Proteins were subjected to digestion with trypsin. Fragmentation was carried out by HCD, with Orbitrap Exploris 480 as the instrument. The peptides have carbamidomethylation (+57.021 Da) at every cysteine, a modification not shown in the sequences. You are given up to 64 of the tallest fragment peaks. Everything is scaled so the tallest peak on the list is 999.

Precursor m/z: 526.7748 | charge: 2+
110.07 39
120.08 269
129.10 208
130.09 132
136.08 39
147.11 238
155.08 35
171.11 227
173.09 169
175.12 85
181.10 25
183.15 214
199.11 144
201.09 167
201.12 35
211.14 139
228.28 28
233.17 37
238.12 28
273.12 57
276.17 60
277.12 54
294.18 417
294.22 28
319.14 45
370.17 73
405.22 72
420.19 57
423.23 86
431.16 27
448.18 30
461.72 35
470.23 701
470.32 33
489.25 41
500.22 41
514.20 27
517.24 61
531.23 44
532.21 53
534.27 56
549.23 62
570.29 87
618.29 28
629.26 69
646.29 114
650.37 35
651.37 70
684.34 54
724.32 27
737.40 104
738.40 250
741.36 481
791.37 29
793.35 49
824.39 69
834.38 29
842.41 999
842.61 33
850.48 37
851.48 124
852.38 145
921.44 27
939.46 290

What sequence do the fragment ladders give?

Converting the precursor at m/z 526.7748 (2+) to neutral mass gives 1051.535 Da.

Beginning at water plus a proton (19.018), read the y ions from the C-terminus:
y1 147.11: +128.09 = K
y2 294.18: +147.07 = F
y3 423.23: +129.05 = E
y4 570.29: +147.06 = F
y5 684.34: +114.05 = N
y6 741.36: +57.02 = G
y7 842.41: +101.05 = T
y8 939.46: +97.05 = P
Subtract the last y ion from the whole peptide (MH+): 113.08 = L/I

Assigned peptide LPTGNFEFK, theoretical mass 1051.534 Da. The mass differences alone cannot distinguish L from I.

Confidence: very strong
Assigned peaks: Imm-F (120.08); y1-18 (129.10); y1-17 (130.09); y1 (147.11); int(PT-28) (171.11); int(PT-18) (181.10); a2 (183.15); int(PT) (199.11); b2 (211.14); int(TGN) (273.12); y2-18 (276.17); int(FE) (277.12); y2 (294.18); int(GNF) (319.14); int(PTGN) (370.17); y3-18 (405.22); int(TGNF) (420.19); y3 (423.23); int(GNFE) (448.18); y8-17(2+) (461.72); y8(2+) (470.23); int(PTGNF) (517.24); y4 (570.29); int(PTGNFE) (646.29); y5 (684.34); y6 (741.36); y7-18 (824.39); y7 (842.41); y8-18 (921.44); y8 (939.46)